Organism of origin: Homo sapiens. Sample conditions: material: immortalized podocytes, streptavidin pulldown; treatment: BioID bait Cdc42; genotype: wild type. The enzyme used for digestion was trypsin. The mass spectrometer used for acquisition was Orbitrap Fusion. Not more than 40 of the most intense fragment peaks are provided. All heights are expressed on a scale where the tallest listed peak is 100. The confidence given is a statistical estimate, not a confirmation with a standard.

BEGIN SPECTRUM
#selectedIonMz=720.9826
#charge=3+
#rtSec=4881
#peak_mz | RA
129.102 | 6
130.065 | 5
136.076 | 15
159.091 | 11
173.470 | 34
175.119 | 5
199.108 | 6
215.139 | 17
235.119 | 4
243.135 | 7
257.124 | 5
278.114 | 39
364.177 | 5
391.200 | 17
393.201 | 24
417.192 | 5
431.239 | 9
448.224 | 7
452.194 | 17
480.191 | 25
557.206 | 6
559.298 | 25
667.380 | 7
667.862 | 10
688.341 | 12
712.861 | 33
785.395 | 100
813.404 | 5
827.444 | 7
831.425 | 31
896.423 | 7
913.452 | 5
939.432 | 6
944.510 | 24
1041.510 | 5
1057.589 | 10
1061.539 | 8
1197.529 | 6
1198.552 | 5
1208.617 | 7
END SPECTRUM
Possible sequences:
1) SGNWESSEGWGAQPEGAGAQR - 90%
Mods: none; Calculated monoisotopic mass: 2159.9257 Da; Precursor mass error: +0.1 ppm; Share of listed intensity explained: 38%; Backbone bonds with an ion: 7 of 20; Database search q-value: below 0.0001; Protein match: Sorting nexin-9 (SNX9, Q9Y5X1); Residues the ladder does not order: S1-W10, G11-A12, G16-A17, G18-Q20
Assigned peaks: 175.119 (y1+), 431.239 (y4+), 559.298 (y6+), 688.341 (y7+), 785.395 (y8+), 393.201 (y8++), 913.452 (y9+), 1041.510 (y11+), 896.423 (y9-NH3+), 448.224 (y9-H2O++), 557.206 (b5-NH3+), 257.124 (internal GAQ), 159.091 (immonium W)